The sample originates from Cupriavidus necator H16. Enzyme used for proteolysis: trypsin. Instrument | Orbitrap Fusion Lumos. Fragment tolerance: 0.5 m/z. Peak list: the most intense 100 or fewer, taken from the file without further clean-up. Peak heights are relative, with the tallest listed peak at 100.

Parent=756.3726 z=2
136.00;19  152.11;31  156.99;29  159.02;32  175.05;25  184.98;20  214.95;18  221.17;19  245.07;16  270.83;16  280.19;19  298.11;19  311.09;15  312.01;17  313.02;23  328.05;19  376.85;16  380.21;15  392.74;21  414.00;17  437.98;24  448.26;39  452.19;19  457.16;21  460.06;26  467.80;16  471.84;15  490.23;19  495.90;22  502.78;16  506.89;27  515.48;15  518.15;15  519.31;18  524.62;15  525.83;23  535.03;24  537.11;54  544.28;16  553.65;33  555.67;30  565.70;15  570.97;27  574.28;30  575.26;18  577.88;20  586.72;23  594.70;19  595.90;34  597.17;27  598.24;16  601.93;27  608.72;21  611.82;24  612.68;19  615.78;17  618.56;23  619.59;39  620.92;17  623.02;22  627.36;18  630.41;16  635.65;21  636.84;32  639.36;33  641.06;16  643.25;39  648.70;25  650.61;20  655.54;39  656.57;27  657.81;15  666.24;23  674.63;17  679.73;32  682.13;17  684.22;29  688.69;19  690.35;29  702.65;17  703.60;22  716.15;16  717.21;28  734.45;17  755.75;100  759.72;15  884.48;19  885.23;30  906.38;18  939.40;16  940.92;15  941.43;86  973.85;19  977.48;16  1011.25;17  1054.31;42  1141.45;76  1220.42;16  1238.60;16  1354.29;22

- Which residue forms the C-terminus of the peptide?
  K (lysine).

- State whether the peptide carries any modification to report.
  Modifications to report: none.

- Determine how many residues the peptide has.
  Residue count: 15.

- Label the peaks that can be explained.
  y4 (448.26) | y5 (519.31) | y6 (666.24) | y8 (884.48) | y9 (941.43) | y10 (1054.31) | y11 (1141.45) | y12 (1238.60) | b2 (159.02)

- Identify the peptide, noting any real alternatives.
    SADPSLGAFFAAETK (0.99)

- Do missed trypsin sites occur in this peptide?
  Count: 0.

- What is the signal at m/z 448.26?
  The ion y4 gives the peak at m/z 448.26; it corresponds to the last 4 residues (AETK), charge 1+.

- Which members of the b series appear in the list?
  b2.